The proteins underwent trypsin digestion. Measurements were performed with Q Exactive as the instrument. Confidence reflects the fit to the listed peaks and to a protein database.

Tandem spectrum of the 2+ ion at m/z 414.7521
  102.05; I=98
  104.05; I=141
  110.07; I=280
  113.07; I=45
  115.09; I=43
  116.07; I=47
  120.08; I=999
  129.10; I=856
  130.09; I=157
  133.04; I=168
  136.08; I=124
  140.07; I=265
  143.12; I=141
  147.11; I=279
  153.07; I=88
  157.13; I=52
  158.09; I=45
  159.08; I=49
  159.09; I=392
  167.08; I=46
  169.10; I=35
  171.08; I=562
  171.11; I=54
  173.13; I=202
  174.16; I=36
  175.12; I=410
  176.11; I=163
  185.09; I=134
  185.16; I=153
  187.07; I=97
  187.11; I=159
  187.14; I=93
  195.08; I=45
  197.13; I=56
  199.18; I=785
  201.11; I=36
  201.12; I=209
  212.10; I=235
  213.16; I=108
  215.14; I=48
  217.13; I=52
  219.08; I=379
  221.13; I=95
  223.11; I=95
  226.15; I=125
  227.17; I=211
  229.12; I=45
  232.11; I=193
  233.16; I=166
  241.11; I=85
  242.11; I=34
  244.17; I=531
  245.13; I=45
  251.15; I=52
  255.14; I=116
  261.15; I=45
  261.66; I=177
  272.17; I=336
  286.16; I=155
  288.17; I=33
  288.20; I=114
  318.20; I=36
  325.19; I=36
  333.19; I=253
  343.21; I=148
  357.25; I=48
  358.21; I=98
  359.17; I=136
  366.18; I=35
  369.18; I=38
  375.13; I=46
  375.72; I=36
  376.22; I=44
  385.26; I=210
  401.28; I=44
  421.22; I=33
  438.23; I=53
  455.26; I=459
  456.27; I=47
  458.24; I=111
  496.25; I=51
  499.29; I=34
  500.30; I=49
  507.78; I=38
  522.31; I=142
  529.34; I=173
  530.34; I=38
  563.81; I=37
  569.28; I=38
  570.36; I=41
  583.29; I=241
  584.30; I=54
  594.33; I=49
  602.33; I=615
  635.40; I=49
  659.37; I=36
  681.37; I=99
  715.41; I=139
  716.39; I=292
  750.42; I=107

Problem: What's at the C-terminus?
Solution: It is lysine (K).

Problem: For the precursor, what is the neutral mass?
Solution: That works out to 827.490 Da: (m/z − 1.00728) × 2.

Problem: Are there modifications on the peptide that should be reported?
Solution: Nope.

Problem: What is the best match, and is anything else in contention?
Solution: IIFPNPK (99%)

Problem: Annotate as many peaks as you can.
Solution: 120.08 [F immonium] | 129.10 [y(1)-H2O] | 130.09 [y(1)-NH3] | 147.11 [y(1)] | 199.18 [a(2)] | 226.15 [y(2)-H2O] | 227.17 [b(2)] | 244.17 [y(2)] | 358.21 [y(3)] | 359.17 [internal FPN] | 438.23 [y(4)-NH3] | 455.26 [y(4)] | 602.33 [y(5)] | 715.41 [y(6)]

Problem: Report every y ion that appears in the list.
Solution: y1, y2, y3, y4, y5 and y6.

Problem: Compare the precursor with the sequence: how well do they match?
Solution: By calculation the m/z is 414.7525, which means an error of -1.1 ppm.

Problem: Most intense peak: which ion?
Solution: You are looking at F immonium at m/z 120.08, which corresponds to the immonium ion of phenylalanine.